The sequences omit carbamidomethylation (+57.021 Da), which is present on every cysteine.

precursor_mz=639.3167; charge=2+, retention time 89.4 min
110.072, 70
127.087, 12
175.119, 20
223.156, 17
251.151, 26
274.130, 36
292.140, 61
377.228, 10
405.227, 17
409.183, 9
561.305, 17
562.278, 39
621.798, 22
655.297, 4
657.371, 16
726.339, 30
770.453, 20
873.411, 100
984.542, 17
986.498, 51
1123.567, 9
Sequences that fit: {"GPHLFASTYER": "99%"}
Modified residues: none
Monoisotopic mass: 1276.6200 Da
Precursor error: -0.9 ppm
Matched intensity: 83%
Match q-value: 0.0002
Species: Pseudomonas putida
Order not shown by the fragments: G1-P2, S7-E10
Assigned peaks:
y1: 175.119
y5: 655.297
y6: 726.339
y7: 873.411
y8: 986.498
y9: 1123.567
y9²⁺: 562.278
b3: 292.140
b4: 405.227
b3-H2O: 274.130
a2: 127.087
a4: 377.228
internal HL-CO: 223.156
internal HL: 251.151
imm H: 110.072
Probable co-eluting peptide: VGHDVLTGLPNR, 2+, precursor 639.35. Ions: b4 409.183, y6 657.371, y7 770.453, y9 984.542

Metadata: The sample originates from Pseudomonas putida KT2440. Sample conditions: strain: PaW85 (KT2440 isogenic); material: whole cells; genotype: wild type; medium: M9 glucose + casamino acids; time: mid-log phase. The proteins underwent trypsin digestion. Instrument | LTQ Orbitrap XL.